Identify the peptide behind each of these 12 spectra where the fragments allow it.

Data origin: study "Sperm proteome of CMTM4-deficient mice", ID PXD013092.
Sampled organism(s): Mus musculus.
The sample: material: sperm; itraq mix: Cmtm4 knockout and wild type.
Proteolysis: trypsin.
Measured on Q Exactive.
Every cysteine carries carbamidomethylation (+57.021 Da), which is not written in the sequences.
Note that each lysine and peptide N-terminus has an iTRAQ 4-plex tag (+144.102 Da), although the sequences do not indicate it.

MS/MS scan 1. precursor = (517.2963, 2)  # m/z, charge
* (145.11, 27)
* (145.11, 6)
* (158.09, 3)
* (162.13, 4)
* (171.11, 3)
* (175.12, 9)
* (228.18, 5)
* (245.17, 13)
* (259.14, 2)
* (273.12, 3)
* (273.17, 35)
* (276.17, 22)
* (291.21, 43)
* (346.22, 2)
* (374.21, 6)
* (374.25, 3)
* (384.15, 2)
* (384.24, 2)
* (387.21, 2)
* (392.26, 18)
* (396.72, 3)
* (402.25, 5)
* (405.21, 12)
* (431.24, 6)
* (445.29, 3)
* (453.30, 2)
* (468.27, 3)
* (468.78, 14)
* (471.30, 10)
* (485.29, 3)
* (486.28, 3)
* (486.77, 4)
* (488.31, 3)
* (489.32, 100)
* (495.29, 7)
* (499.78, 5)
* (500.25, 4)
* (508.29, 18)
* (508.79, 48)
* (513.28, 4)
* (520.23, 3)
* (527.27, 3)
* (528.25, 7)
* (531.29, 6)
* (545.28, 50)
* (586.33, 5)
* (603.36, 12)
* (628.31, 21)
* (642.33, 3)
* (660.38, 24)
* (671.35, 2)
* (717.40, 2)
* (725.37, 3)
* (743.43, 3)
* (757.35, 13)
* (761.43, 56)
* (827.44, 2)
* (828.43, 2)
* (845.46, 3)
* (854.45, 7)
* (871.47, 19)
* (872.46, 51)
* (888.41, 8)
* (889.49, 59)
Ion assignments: 291.21 [y1 +K] | 392.26 [y2 +T] | 489.32 [y3 +P] | 603.36 [y4 +N] | 660.38 [y5 +G] | 761.43 [y6 +T] | 273.17 [b1 +Q] | 374.21 [b2 +T] | 431.24 [b3 +G] | 545.28 [b4 +N] | 642.33 [b5 +P] | 374.25 [y2-H2O] | 471.30 [y3-H2O] | 586.33 [y4-NH3] | 527.27 [b4-H2O] | 528.25 [b4-NH3] | 725.37 [b6-H2O] | 245.17 [a1] | 346.22 [a2] | 508.29 [p-H2O++] | 508.79 [p-NH3++] | 273.12 [TGN internal] | 145.11 [tag ion]
What it could be:
1. QTGNPTK (99%)
Modifications: only the fixed ones
Elemental formula: C38[13C]6H76N12[15N]2O14
Error: -2.6 ppm
Intensity explained: 59%
Bond coverage: 6 of 6
Stretches of unproven order: none

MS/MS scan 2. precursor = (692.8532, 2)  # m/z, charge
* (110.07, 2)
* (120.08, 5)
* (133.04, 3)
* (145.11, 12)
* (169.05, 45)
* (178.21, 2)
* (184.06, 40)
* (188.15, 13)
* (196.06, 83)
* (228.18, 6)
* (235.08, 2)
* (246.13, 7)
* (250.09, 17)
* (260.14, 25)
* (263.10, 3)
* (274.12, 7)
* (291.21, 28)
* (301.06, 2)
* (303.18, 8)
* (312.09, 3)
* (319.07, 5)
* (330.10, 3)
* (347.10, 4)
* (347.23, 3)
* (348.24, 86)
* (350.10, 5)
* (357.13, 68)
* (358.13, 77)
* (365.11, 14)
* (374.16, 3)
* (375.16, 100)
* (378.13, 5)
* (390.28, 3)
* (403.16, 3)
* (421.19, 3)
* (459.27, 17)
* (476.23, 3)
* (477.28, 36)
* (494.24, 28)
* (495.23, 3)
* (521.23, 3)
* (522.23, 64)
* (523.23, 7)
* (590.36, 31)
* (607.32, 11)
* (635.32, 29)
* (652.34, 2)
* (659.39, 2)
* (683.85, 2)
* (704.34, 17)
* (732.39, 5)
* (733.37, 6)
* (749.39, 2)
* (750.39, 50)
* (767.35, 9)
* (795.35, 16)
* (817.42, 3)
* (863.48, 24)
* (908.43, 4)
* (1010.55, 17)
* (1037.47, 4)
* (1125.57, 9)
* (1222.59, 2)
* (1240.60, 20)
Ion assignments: 291.21 [y1 +K] | 348.24 [y2 +G] | 477.28 [y3 +E] | 590.36 [y4 +L] | 750.39 [y5 +C] | 863.48 [y6 +L] | 1010.55 [y7 +F] | 1125.57 [y8 +D] | 260.14 [b1 +D] | 375.16 [b2 +D] | 522.23 [b3 +F] | 635.32 [b4 +L] | 795.35 [b5 +C] | 908.43 [b6 +L] | 1037.47 [b7 +E] | 459.27 [y3-H2O] | 732.39 [y5-H2O] | 733.37 [y5-NH3] | 494.24 [a3] | 607.32 [a4] | 767.35 [a5] | 683.85 [p-H2O++] | 246.13 [LC-CO internal] | 263.10 [DF internal] | 274.12 [LC internal] | 403.16 [CLE internal] | 421.19 [FLC internal] | 120.08 [immonium F] | 133.04 [immonium C(cam)] | 145.11 [tag ion]
What it could be:
1. DDFLCLEGK (99%)
Modifications: only the fixed ones
Elemental formula: C55[13C]6H97N13[15N]2O19S
Error: -2.1 ppm
Intensity explained: 57%
Bond coverage: 8 of 8
Stretches of unproven order: none

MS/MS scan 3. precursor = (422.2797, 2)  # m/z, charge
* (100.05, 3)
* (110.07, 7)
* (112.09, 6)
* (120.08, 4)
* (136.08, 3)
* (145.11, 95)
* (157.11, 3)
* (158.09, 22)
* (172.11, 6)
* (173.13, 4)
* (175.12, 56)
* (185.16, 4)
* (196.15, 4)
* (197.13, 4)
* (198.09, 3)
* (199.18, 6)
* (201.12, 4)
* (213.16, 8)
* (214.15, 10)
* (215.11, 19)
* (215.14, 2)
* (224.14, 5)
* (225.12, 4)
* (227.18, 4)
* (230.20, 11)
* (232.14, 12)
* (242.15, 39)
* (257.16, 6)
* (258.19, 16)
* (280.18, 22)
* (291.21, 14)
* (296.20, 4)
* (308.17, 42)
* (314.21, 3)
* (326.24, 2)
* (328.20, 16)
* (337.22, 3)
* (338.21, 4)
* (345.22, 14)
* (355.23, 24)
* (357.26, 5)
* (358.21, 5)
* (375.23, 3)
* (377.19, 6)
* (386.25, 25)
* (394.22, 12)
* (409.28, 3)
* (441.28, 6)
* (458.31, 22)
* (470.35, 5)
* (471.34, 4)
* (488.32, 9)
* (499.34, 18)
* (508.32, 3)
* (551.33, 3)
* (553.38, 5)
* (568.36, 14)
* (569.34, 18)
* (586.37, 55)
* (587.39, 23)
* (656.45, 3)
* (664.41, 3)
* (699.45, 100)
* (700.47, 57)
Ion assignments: 175.12 [y1 +R] | 232.14 [y2 +G] | 345.22 [y3 +I] | 458.31 [y4 +L] | 586.37 [y6 +AG] | 258.19 [b1 +L] | 386.25 [b3 +AG] | 499.34 [b4 +L] | 157.11 [y1-H2O] | 158.09 [y1-NH3] | 215.11 [y2-NH3] | 328.20 [y3-NH3] | 441.28 [y4-NH3] | 569.34 [y6-NH3] | 230.20 [a1] | 471.34 [a4] | 242.15 [AGL internal] | 355.23 [AGLI internal] | 112.09 [immonium R-NH3] | 145.11 [tag ion]
What it could be:
1. LAGLIGR (45%)
2. LAGLLGR (45%)
The I/L forms fit the peaks equally well.

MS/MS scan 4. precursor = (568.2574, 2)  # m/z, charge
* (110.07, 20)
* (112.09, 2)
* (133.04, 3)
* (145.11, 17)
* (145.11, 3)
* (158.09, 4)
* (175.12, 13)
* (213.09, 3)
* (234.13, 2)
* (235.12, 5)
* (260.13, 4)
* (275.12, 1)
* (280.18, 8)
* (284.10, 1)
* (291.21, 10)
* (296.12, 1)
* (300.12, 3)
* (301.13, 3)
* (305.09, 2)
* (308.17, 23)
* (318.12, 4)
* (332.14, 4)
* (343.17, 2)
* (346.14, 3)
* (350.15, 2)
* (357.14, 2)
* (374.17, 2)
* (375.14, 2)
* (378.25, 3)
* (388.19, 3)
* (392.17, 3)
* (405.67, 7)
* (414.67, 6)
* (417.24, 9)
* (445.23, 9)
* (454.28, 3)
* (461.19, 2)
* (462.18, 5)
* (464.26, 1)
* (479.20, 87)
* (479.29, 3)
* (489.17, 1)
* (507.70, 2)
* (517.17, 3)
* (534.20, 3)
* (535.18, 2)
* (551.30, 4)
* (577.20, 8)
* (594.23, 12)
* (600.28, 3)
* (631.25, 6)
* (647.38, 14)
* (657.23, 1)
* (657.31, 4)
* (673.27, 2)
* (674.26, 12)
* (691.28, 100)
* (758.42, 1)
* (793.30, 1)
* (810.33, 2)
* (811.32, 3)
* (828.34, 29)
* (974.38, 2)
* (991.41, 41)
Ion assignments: 175.12 [y1 +R] | 392.17 [y3 +GC] | 479.20 [y4 +S] | 594.23 [y5 +D] | 691.28 [y6 +P] | 346.14 [y6++] | 828.34 [y7 +H] | 414.67 [y7++] | 308.17 [b1 +Y] | 445.23 [b2 +H] | 657.31 [b4 +PD] | 158.09 [y1-NH3] | 318.12 [y2-NH3] | 375.14 [y3-NH3] | 461.19 [y4-H2O] | 462.18 [y4-NH3] | 577.20 [y5-NH3] | 673.27 [y6-H2O] | 674.26 [y6-NH3] | 810.33 [y7-H2O] | 811.32 [y7-NH3] | 405.67 [y7-H2O++] | 280.18 [a1] | 417.24 [a2] | 213.09 [PD internal] | 235.12 [HP internal] | 300.12 [PDS internal] | 305.09 [SGC internal] | 350.15 [HPD internal] | 357.14 [PDSG internal] | 517.17 [PDSGC internal] | 110.07 [immonium H] | 112.09 [immonium R-NH3] | 133.04 [immonium C(cam)] | 145.11 [tag ion]
What it could be:
1. YHPDSGCR (99%)
Modifications: only the fixed ones
Elemental formula: C44[13C]3H70N15[15N]O15S
Error: +0.4 ppm
Intensity explained: 76%
Bond coverage: 6 of 7
Stretches of unproven order: G6-C7

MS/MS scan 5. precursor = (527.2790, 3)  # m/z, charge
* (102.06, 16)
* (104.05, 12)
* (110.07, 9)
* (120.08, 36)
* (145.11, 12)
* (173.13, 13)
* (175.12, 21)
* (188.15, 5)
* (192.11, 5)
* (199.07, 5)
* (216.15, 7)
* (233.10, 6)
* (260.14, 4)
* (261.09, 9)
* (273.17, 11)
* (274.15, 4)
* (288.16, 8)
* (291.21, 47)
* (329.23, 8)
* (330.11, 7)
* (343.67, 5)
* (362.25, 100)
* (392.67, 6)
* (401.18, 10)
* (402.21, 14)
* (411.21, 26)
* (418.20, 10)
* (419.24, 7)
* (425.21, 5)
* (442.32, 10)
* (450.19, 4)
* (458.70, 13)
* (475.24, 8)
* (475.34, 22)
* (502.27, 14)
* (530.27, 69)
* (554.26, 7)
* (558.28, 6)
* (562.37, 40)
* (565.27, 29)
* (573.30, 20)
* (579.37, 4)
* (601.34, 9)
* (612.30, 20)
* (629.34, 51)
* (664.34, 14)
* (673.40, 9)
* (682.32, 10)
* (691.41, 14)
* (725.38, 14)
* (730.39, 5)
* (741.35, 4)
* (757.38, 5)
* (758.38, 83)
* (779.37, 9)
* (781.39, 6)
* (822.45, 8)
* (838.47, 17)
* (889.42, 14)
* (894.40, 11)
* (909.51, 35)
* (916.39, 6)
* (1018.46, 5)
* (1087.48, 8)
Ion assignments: 291.21 [y1 +K] | 362.25 [y2 +A] | 475.34 [y3 +L] | 562.37 [y4 +S] | 691.41 [y5 +E] | 822.45 [y6 +M] | 273.17 [b1 +Q] | 402.21 [b2 +E] | 530.27 [b3 +Q] | 629.34 [b4 +V] | 758.38 [b5 +E] | 889.42 [b6 +M] | 1018.46 [b7 +E] | 673.40 [y5-H2O] | 741.35 [b5-NH3] | 1087.48 [b8-H2O] | 601.34 [a4] | 730.39 [a5] | 233.10 [EM-CO internal] | 261.09 [EM internal] | 102.06 [immonium E] | 104.05 [immonium M] | 145.11 [tag ion]
What it could be:
1. QEQVEMESLAK (99%)
Modifications: only the fixed ones
Elemental formula: C61[13C]6H114N16[15N]2O23S
Error: -1.0 ppm
Intensity explained: 55%
Bond coverage: 10 of 10
Stretches of unproven order: none

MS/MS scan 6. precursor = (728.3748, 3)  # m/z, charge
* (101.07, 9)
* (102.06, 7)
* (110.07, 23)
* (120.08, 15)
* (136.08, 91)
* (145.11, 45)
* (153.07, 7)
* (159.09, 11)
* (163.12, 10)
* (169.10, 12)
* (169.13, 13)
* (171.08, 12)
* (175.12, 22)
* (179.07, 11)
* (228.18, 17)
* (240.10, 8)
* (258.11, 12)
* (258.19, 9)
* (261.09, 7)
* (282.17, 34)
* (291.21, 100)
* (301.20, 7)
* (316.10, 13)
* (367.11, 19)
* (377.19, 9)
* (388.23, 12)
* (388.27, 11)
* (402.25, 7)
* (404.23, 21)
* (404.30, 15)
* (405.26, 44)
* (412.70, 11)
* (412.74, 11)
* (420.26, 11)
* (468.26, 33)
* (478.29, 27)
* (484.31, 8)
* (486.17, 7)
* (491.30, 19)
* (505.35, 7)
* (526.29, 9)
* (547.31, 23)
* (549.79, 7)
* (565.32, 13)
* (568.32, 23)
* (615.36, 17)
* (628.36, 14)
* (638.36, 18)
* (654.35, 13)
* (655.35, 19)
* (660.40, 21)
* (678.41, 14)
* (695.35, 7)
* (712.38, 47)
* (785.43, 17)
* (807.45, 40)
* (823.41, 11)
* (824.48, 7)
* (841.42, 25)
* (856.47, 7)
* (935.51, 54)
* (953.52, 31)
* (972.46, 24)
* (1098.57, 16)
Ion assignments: 291.21 [y1 +K] | 405.26 [y2 +N] | 568.32 [y3 +Y] | 655.35 [y4 +S] | 712.38 [y5 +G] | 841.42 [y6 +E] | 972.46 [y7 +M] | 282.17 [b1 +H] | 478.29 [b3 +PV] | 565.32 [b4 +S] | 678.41 [b5 +L] | 807.45 [b6 +E] | 404.23 [b6++] | 935.51 [b7 +Q] | 468.26 [b7++] | 1098.57 [b8 +Y] | 549.79 [b8++] | 388.23 [y2-NH3] | 695.35 [y5-NH3] | 823.41 [y6-H2O] | 412.70 [y6-NH3++] | 547.31 [b4-H2O] | 660.40 [b5-H2O] | 240.10 [EQ-H2O internal] | 258.11 [EQ internal] | 261.09 [ME internal] | 526.29 [PVSLE internal] | 654.35 [PVSLEQ internal] | 101.07 [immonium Q] | 102.06 [immonium E] | 110.07 [immonium H] | 136.08 [immonium Y] | 145.11 [tag ion]
What it could be:
1. HPVSLEQYLMEGSYNK (99%)
Modifications: only the fixed ones
Elemental formula: C92[13C]6H151N23[15N]2O29S
Error: +2.4 ppm
Intensity explained: 68%
Bond coverage: 14 of 15
Stretches of unproven order: P2-V3

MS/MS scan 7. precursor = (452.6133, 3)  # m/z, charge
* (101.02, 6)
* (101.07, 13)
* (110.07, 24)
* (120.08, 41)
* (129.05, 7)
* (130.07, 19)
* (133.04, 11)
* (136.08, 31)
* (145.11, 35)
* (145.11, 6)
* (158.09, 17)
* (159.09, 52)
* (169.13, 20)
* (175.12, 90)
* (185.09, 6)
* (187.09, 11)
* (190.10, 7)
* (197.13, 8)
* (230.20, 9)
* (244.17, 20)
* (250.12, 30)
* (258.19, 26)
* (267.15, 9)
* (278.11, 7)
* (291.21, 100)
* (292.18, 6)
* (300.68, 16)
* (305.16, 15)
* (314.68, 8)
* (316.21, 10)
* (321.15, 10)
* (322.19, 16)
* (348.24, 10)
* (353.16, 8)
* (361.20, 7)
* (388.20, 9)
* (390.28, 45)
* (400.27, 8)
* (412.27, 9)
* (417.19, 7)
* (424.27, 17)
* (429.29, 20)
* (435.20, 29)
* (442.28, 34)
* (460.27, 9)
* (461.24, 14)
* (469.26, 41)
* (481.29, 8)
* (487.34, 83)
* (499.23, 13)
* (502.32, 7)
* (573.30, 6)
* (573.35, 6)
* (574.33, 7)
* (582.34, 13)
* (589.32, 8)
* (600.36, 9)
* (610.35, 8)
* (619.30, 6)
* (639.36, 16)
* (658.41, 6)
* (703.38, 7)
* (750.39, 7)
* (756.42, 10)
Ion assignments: 291.21 [y1 +K] | 390.28 [y2 +V] | 487.34 [y3 +P] | 244.17 [y3++] | 258.19 [b1 +I] | 442.28 [b3 +PS] | 756.42 [b5 +WQ] | 424.27 [b3-H2O] | 610.35 [b4-H2O] | 230.20 [a1] | 499.23 [PSWQ internal] | 101.07 [immonium Q] | 159.09 [immonium W] | 145.11 [tag ion]
What it could be:
1. IPSWQIPVK (99%)
Modifications: only the fixed ones
Elemental formula: C60[13C]6H106N14[15N]2O14
Error: -2.6 ppm
Intensity explained: 40%
Bond coverage: 6 of 8
Stretches of unproven order: P2-S3, W4-Q5

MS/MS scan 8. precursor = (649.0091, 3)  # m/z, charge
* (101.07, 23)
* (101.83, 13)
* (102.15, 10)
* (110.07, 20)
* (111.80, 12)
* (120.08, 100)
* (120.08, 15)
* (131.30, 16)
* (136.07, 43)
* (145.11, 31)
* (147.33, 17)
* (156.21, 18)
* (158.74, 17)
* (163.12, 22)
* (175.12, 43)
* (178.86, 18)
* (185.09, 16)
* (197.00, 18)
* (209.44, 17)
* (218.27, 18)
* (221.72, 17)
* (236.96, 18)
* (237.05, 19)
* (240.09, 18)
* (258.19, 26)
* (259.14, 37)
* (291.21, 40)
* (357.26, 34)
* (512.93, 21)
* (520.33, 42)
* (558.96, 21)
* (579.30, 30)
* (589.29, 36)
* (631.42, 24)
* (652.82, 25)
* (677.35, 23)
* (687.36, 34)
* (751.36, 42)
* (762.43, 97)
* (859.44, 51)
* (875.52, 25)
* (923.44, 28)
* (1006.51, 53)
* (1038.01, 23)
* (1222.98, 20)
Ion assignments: 175.12 [y1 +R] | 751.36 [y6] | 923.44 [y8 +TA] | 258.19 [b1 +L] | 357.26 [b2 +V] | 520.33 [b3 +Y] | 762.43 [b5 +QN] | 875.52 [b6 +I] | 687.36 [y6-CH4SO] | 859.44 [y8-CH4SO] | 1006.51 [y9-CH4SO] | 101.07 [immonium Q] | 120.08 [immonium F] | 136.07 [immonium Y] | 145.11 [tag ion]
What it could be:
1. LVYQNIFTAMQAM(+15.99)VR (55%)
2. LVYQNIFTAM(+15.99)QAMVR (45%)
Localization is not certain.

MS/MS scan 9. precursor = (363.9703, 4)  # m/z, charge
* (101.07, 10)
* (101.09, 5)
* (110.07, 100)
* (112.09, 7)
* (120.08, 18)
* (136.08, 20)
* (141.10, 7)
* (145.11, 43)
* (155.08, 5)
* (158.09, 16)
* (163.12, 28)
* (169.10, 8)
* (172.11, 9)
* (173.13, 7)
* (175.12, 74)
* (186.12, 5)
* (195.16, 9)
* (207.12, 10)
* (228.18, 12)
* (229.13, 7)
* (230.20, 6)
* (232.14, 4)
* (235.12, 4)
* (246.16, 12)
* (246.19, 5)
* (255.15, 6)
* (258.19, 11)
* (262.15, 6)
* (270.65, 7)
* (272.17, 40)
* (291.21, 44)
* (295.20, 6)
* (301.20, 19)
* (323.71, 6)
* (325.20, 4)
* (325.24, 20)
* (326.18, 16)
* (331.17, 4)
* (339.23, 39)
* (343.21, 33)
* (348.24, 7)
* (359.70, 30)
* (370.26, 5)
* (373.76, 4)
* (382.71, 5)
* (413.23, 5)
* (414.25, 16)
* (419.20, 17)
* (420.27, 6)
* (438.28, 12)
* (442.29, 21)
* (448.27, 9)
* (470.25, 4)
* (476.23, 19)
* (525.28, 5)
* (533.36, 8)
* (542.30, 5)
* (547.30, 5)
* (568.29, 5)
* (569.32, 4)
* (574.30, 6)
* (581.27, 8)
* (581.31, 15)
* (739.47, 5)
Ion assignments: 175.12 [y1 +R] | 246.16 [y2 +A] | 343.21 [y3 +P] | 172.11 [y3++] | 414.25 [y4 +A] | 542.30 [y5 +Q] | 258.19 [b1 +L] | 339.23 [b3++ +FK] | 158.09 [y1-NH3] | 229.13 [y2-NH3] | 325.20 [y3-H2O] | 326.18 [y3-NH3] | 525.28 [y5-NH3] | 230.20 [a1] | 141.10 [AP-CO internal] | 169.10 [AP internal] | 207.12 [PH-CO internal] | 235.12 [PH internal] | 370.26 [KP internal] | 420.27 [FK internal] | 101.07 [immonium Q] | 110.07 [immonium H] | 112.09 [immonium R-NH3] | 120.08 [immonium F] | 145.11 [tag ion]
What it could be:
1. LFKPHQAPAR (99%)
Modifications: only the fixed ones
Elemental formula: C62[13C]6H109N19[15N]2O14
Error: -5.8 ppm
Intensity explained: 51%
Bond coverage: 7 of 9
Stretches of unproven order: F2-K3, P4-H5

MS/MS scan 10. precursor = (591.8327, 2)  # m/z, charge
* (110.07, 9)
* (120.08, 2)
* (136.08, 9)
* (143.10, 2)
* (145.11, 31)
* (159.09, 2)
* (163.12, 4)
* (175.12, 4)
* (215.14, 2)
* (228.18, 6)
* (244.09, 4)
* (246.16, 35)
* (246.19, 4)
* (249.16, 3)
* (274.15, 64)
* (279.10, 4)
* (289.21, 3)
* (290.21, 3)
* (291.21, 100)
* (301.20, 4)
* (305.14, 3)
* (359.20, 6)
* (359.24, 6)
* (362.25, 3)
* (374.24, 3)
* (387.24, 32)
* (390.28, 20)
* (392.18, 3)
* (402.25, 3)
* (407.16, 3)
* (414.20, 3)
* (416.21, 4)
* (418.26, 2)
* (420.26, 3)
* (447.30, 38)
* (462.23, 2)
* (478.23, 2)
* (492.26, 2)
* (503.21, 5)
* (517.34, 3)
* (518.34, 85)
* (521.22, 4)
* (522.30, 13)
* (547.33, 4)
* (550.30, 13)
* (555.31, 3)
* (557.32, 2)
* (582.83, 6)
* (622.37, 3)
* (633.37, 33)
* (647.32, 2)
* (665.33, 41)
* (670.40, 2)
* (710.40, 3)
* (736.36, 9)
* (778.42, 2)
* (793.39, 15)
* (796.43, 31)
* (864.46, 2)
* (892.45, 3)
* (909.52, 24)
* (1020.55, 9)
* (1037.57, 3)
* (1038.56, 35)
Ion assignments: 291.21 [y1 +K] | 390.28 [y2 +V] | 447.30 [y3 +G] | 518.34 [y4 +A] | 633.37 [y5 +D] | 796.43 [y6 +Y] | 909.52 [y7 +L] | 274.15 [b1 +E] | 387.24 [b2 +L] | 550.30 [b3 +Y] | 665.33 [b4 +D] | 736.36 [b5 +A] | 793.39 [b6 +G] | 778.42 [y6-H2O] | 647.32 [b4-H2O] | 246.16 [a1] | 359.24 [a2] | 522.30 [a3] | 582.83 [p-H2O++] | 244.09 [DAG internal] | 279.10 [YD internal] | 392.18 [LYD internal] | 407.16 [YDAG internal] | 136.08 [immonium Y] | 145.11 [tag ion]
What it could be:
1. ELYDAGVK (99%)
Modifications: only the fixed ones
Elemental formula: C48[13C]6H87N11[15N]2O16
Error: -2.3 ppm
Intensity explained: 80%
Bond coverage: 7 of 7
Stretches of unproven order: none

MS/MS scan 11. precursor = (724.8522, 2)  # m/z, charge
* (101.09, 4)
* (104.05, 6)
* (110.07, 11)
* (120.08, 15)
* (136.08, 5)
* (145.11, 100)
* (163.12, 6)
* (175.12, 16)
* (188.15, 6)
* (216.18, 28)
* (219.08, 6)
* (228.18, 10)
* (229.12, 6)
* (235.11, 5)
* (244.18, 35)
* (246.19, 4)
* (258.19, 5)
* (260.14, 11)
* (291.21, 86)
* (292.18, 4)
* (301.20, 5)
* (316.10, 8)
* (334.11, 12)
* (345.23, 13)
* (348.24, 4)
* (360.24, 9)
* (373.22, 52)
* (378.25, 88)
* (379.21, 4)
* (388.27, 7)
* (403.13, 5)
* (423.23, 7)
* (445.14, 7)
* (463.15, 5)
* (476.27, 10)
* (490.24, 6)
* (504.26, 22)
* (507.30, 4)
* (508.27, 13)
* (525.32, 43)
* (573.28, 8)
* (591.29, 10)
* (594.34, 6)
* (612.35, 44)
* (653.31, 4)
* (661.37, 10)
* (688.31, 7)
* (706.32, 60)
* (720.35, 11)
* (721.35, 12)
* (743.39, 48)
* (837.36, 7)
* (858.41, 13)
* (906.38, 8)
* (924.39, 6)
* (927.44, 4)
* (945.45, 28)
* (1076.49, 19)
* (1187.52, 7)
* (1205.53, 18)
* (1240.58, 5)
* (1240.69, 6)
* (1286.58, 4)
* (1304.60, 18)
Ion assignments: 291.21 [y1 +K] | 378.25 [y2 +S] | 525.32 [y3 +F] | 612.35 [y4 +S] | 743.39 [y5 +M] | 858.41 [y6 +D] | 945.45 [y7 +S] | 1076.49 [y8 +M] | 1205.53 [y9 +E] | 244.18 [b1 +V] | 373.22 [b2 +E] | 504.26 [b3 +M] | 591.29 [b4 +S] | 706.32 [b5 +D] | 837.36 [b6 +M] | 924.39 [b7 +S] | 360.24 [y2-H2O] | 507.30 [y3-H2O] | 594.34 [y4-H2O] | 927.44 [y7-H2O] | 1187.52 [y9-H2O] | 573.28 [b4-H2O] | 688.31 [b5-H2O] | 906.38 [b7-H2O] | 216.18 [a1] | 345.23 [a2] | 476.27 [a3] | 219.08 [MS internal] | 235.11 [SF internal] | 316.10 [MSD-H2O internal] | 334.11 [MSD internal] | 463.15 [EMSD internal] | 104.05 [immonium M] | 120.08 [immonium F] | 145.11 [tag ion]
What it could be:
1. VEMSDMSFSK (99%)
Modifications: only the fixed ones
Elemental formula: C56[13C]6H101N13[15N]2O20S2
Error: -2.2 ppm
Intensity explained: 79%
Bond coverage: 9 of 9
Stretches of unproven order: none

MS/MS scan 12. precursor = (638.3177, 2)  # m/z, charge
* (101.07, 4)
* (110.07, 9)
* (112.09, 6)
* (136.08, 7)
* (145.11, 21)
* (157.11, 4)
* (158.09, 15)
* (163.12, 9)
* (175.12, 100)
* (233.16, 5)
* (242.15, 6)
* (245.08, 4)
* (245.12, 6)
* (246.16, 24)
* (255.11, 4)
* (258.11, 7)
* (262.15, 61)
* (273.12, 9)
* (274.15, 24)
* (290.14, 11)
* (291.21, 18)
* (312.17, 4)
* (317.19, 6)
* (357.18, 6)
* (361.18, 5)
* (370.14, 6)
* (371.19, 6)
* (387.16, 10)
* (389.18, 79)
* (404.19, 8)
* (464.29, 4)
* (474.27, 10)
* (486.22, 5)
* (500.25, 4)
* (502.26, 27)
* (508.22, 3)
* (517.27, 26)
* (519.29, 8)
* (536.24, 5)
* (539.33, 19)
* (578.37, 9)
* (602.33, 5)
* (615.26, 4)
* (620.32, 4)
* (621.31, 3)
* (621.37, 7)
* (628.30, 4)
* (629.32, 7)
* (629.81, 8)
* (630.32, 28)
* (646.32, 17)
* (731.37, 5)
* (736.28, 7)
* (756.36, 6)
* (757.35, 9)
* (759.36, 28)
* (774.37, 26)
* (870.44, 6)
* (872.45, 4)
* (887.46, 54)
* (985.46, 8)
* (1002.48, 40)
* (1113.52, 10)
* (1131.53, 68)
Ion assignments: 175.12 [y1 +R] | 290.14 [y2 +D] | 404.19 [y3 +N] | 517.27 [y4 +L] | 646.32 [y5 +E] | 774.37 [y6 +Q] | 887.46 [y7 +L] | 1002.48 [y8 +D] | 274.15 [b1 +E] | 389.18 [b2 +D] | 502.26 [b3 +L] | 630.32 [b4 +Q] | 759.36 [b5 +E] | 872.45 [b6 +L] | 157.11 [y1-H2O] | 158.09 [y1-NH3] | 273.12 [y2-NH3] | 387.16 [y3-NH3] | 500.25 [y4-NH3] | 628.30 [y5-H2O] | 756.36 [y6-H2O] | 757.35 [y6-NH3] | 870.44 [y7-NH3] | 985.46 [y8-NH3] | 246.16 [a1] | 361.18 [a2] | 474.27 [a3] | 602.33 [a4] | 731.37 [a5] | 629.32 [p-H2O++] | 629.81 [p-NH3++] | 242.15 [LQ internal] | 258.11 [QE internal] | 357.18 [DLQ internal] | 371.19 [LQE internal] | 486.22 [DLQE internal] | 101.07 [immonium Q] | 112.09 [immonium R-NH3] | 145.11 [tag ion]
What it could be:
1. EDLQELNDR (99%)
Modifications: only the fixed ones
Elemental formula: C49[13C]3H86N15[15N]O21
Error: -1.3 ppm
Intensity explained: 70%
Bond coverage: 8 of 8
Stretches of unproven order: none